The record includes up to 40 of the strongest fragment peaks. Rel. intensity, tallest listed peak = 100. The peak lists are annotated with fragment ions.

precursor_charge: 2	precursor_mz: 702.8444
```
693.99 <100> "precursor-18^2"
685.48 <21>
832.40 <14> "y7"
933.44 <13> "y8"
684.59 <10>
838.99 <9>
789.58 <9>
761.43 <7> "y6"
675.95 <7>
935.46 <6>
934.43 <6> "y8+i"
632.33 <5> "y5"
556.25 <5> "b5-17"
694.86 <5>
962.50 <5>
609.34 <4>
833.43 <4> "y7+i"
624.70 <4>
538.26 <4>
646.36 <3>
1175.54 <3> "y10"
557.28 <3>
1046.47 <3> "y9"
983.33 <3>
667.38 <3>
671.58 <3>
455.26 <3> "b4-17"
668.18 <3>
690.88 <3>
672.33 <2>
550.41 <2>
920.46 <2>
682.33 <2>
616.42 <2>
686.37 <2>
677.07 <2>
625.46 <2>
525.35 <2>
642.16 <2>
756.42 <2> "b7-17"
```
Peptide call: QTELTAENLEEK (high)
Modifications: none; Molecular formula: C58H97N15O25; Calculated mass: 1403.6780 Da; Error: -2.7 ppm; Share of listed intensity explained: 57%; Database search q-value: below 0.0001

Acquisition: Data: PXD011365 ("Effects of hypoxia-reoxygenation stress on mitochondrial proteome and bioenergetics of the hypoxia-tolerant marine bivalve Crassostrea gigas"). The biological material was derived from Magallana gigas. Recorded for this sample: material: gill mitochondria; extract: phosphoprotein-enriched mitochondrial proteins. Protein digestion was performed with trypsin. Expect fragment mass errors of up to 0.5 m/z.